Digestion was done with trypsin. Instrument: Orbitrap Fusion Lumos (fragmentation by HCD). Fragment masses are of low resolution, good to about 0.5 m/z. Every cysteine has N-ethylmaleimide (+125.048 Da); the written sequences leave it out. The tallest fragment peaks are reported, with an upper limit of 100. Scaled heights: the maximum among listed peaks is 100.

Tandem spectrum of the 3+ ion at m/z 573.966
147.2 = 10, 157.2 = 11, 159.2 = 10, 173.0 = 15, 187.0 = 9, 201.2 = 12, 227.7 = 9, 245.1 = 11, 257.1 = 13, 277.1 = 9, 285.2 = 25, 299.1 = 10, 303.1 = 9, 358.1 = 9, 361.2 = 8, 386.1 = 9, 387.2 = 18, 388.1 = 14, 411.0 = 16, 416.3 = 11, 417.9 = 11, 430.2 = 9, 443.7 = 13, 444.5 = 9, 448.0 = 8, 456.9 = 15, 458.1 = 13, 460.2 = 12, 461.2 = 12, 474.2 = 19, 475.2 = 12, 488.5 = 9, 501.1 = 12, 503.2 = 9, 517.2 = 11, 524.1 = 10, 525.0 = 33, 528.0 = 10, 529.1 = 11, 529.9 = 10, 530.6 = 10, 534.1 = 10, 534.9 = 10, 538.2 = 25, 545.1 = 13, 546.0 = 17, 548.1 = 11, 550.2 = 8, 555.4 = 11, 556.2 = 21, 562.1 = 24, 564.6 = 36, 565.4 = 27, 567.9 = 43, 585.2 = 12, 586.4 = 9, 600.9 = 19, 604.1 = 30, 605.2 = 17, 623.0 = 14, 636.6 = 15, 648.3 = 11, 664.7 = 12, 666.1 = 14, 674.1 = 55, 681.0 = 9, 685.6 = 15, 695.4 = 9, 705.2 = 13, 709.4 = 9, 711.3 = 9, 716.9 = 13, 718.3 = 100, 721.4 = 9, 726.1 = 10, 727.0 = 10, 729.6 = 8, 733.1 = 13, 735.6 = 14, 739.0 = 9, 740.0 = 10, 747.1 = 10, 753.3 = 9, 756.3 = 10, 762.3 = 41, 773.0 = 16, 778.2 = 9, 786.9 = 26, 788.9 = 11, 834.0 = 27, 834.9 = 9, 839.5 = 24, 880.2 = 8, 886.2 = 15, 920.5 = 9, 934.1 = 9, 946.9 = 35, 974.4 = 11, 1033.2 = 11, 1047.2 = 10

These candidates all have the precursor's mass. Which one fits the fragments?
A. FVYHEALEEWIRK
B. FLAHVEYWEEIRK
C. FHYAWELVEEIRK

Final answer: C, FHYAWELVEEIRK. In terms of matched b and y ions, the counts are 7 for A, 10 for B and 21 for C.

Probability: 99%
Annotated peaks: y11++ = 718.3, y5+ = 674.1, p-H2O+++ = 567.9, y12+++ or b12+++ = 525.0, b6+ = 834.0, b7++ = 474.2, y6++ = 387.2, y7+ = 886.2, y10++ = 636.6, y4+ = 545.1, y7++ = 443.7, b6+ iso1 = 834.9, y2+ = 303.1, b3+ = 448.0